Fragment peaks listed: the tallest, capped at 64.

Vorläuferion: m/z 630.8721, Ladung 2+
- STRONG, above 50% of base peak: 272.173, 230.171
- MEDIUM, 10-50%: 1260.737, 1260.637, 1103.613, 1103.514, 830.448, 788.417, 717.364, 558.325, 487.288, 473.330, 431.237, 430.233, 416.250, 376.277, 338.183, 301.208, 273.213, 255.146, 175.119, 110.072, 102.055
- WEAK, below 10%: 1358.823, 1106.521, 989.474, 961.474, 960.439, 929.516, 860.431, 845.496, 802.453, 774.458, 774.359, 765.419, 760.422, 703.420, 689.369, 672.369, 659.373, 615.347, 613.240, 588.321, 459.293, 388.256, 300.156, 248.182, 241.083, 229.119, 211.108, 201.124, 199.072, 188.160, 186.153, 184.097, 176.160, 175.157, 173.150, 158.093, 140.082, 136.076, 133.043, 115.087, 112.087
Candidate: (tmt)-WAATEPK(tmt), almost certain, 99%
PTMs: a TMT 6/10/11-plex tag on the N-terminus and a TMT 6/10/11-plex tag on K7 | Formula: C53[13C]8H95N11[15N]2O15 | Mass error: +1.3 ppm | Intensity explained: 37% | Bonds covered: 6 of 6 | From protein: 5-cytosine rRNA methyltransferase NSUN4 (NSUN4, Q96CB9) | Observed mass: 1259.730 Da
Fragment ions: imm. E (102.055), whole tag (230.171), y1 (376.277), a1 (388.256), b1 (416.250), a2 (459.293), y2 (473.330), b2 (487.288), b3 (558.325), b4 (659.373), y4 (703.420), a5 (760.422), y5 (774.458), b5 (788.417), y6 (845.496), precursor (1260.737)

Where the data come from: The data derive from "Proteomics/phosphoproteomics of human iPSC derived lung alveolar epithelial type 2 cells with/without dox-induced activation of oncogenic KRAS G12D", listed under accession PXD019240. Species of origin: Homo sapiens. Recorded for this sample: strain: iPSC line with NKX2-1 GFP and SFTPC tdTomato reporters; material: iPSC-derived alveolar epithelial type 2 cells; genotype: doxycycline-inducible KRAS G12D in AAVS1; extract: whole proteome; tmt mix: doxycycline vs vehicle. The proteins were cleaved with trypsin. The peptides were measured on Q Exactive HF-X. The software merged each recognised isotope cluster into one peak at charge 1.